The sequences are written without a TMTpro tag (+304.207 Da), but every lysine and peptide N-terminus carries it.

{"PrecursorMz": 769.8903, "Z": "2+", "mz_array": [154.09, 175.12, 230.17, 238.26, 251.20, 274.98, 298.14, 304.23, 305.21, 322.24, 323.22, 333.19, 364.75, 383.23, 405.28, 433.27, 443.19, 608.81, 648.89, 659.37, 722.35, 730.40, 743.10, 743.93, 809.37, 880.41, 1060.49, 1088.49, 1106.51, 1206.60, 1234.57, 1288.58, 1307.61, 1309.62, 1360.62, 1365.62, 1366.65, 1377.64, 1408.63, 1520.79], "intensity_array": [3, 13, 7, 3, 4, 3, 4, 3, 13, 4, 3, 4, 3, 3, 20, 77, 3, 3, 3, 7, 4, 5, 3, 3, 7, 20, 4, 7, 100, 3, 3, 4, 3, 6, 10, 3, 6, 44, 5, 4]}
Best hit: QPEASSSSQASR, 99%
Mods: only the fixed ones
Elemental formula: C55[13C]7H104N18[15N]2O25
Mass error: +0.2 ppm
Explained intensity: 66%
Bonds covered: 6 of 11
Source protein: Proteinase-activated receptor 4 (F2rl3, O88634)
Protein's organism: Mus musculus
Observed mass: 1537.766 Da
Stretches of unproven order: P2-E3, S6-Q9, A10-S11
Fragment ions: 175.12 -> y1, 298.14 -> internal-PEA, 305.21 -> whole tag, 333.19 -> y3, 405.28 -> a1, 433.27 -> b1, 659.37 -> b3, 722.35 -> y7, 730.40 -> b4, 809.37 -> y8, 880.41 -> y9, 1088.49 -> y11-H2O, 1106.51 -> y11, 1206.60 -> b9

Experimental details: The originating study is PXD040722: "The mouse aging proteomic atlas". Source organism: Mus musculus. Sample conditions: strain: C57BL/6J; genotype: wild type; mixed in run: ages 6, 15, 24 and 30 months. Cleaved with trypsin. Acquired on Orbitrap Fusion Lumos.